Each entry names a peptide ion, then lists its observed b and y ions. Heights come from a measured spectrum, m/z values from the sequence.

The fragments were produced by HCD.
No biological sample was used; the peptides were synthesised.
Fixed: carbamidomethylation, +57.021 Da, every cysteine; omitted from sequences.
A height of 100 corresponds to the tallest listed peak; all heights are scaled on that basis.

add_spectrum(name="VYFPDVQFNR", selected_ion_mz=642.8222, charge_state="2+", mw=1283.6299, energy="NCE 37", peakList=[
    (175.119,14,"y_1"),
    (263.139,54,"b_2"),
    (289.162,5,"y_2"),
    (436.230,14,"y_3"),
    (438.222,29,"y_7^2"),
    (511.756,3,"y_8^2"),
    (564.289,21,"y_4"),
    (663.357,72,"y_5"),
    (778.384,39,"y_6"),
    (875.437,100,"y_7"),
    (1022.505,26,"y_8"),
    (1185.569,4,"y_9")
])

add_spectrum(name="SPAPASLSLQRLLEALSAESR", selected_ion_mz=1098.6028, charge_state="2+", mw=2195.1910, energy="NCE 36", peakList=[
    (175.119,38,"y_1"),
    (185.092,33,"b_2"),
    (256.129,44,"b_3"),
    (262.151,100,"y_2"),
    (353.182,7,"b_4"),
    (424.219,9,"b_5"),
    (462.231,8,"y_4"),
    (511.251,5,"b_6"),
    (549.263,17,"y_5"),
    (624.335,5,"b_7"),
    (662.347,7,"y_6"),
    (733.384,47,"y_7"),
    (862.427,13,"y_8"),
    (886.997,4,"y_16^2"),
    (971.042,14,"y_18^2"),
    (975.511,12,"y_9"),
    (1006.560,15,"y_19^2"),
    (1088.595,23,"y_10"),
    (1108.611,7,"b_11"),
    (1463.822,18,"b_14"),
    (1534.859,5,"b_15"),
    (1647.943,8,"b_16"),
    (1935.055,12,"b_19")
])

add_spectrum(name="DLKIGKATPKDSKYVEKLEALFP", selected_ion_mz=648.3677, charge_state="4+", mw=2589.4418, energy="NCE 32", peakList=[
    (116.071,100,"y_1"),
    (229.118,8,"b_2"),
    (263.139,19,"y_2"),
    (357.213,4,"b_3"),
    (470.297,9,"b_4"),
    (515.959,2,"b_14^3"),
    (526.827,3,"b_10^2"),
    (527.319,1,"b_5"),
    (584.340,5,"b_11^2"),
    (655.414,2,"b_6"),
    (672.389,4,"b_18^3"),
    (691.904,4,"b_13^2"),
    (712.395,2,"y_12^2"),
    (715.404,6,"b_19^3"),
    (726.451,3,"b_7"),
    (739.083,12,"b_20^3"),
    (773.435,11,"b_14^2"),
    (776.777,16,"b_21^3"),
    (788.118,7,"y_21^3"),
    (817.482,2,"y_7"),
    (822.970,4,"b_15^2"),
    (825.812,3,"y_22^3"),
    (827.499,3,"b_8"),
    (887.491,4,"b_16^2"),
    (951.538,2,"b_17^2"),
    (1072.602,3,"b_19^2")
])

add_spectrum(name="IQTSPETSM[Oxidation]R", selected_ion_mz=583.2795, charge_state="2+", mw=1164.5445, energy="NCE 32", peakList=[
    (175.119,8,"y_1"),
    (242.150,54,"b_2"),
    (343.198,11,"b_3"),
    (368.668,27,"y_6^2"),
    (409.186,3,"y_3"),
    (510.234,9,"y_4"),
    (639.277,5,"y_5"),
    (736.329,60,"y_6"),
    (823.361,31,"y_7"),
    (924.409,100,"y_8")
])

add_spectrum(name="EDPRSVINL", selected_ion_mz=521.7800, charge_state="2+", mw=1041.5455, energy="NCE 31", peakList=[
    (132.102,77,"y_1"),
    (245.077,17,"b_2"),
    (246.145,72,"y_2"),
    (684.331,44,"b_6"),
    (797.415,100,"b_7"),
    (798.483,76,"y_7"),
    (911.458,49,"b_8")
])

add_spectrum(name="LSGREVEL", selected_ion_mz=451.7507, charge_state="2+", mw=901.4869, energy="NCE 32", peakList=[
    (132.102,25,"y_1"),
    (201.123,10,"b_2"),
    (272.148,1,"b_5^2"),
    (414.246,4,"b_4"),
    (543.289,19,"b_5"),
    (642.357,23,"b_6"),
    (702.378,39,"y_6"),
    (771.400,52,"b_7"),
    (789.410,100,"y_7")
])